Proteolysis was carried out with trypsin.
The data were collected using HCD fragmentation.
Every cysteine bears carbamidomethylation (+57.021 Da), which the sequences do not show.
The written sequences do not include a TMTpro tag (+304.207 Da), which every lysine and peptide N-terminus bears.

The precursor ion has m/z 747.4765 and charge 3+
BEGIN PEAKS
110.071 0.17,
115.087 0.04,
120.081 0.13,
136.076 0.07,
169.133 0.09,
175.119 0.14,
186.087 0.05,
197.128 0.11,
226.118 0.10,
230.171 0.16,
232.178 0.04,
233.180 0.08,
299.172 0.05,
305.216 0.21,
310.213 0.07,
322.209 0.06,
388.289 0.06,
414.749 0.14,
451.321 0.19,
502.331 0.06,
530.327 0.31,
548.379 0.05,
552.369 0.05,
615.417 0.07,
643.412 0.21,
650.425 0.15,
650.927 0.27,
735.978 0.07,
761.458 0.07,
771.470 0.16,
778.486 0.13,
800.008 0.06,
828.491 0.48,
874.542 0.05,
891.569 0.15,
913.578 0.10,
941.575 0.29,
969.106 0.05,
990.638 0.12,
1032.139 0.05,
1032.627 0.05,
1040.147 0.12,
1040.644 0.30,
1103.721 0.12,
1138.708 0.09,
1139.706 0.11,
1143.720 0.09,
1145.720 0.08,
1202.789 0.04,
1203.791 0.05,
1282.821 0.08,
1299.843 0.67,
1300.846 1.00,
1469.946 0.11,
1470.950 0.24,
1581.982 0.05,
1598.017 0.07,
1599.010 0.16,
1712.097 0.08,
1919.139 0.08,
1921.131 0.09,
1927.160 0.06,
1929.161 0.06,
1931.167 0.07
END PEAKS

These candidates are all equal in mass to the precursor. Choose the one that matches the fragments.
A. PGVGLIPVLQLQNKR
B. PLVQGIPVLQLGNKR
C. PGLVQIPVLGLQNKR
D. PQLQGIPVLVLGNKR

D

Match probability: 99%
Fragment annotation: 169.133 PV-CO internal; 175.119 y1; 186.087 QG internal; 197.128 PV internal; 299.172 LQG internal; 305.216 whole tag; 310.213 IPV internal; 502.331 a2; 530.327 b2; 552.369 y7^2; 615.417 a3; 643.412 b3; 650.425 y9^2; 761.458 y4-NH3; 771.470 b4; 778.486 y4; 828.491 b5; 874.542 y5-NH3; 891.569 y5; 913.578 a6; 941.575 b6; 990.638 y6; 1103.721 y7; 1202.789 y8; 1203.791 y8 isotope; 1282.821 y9-NH3; 1299.843 y9; 1300.846 y9 isotope; 1469.946 y11; 1598.017 y12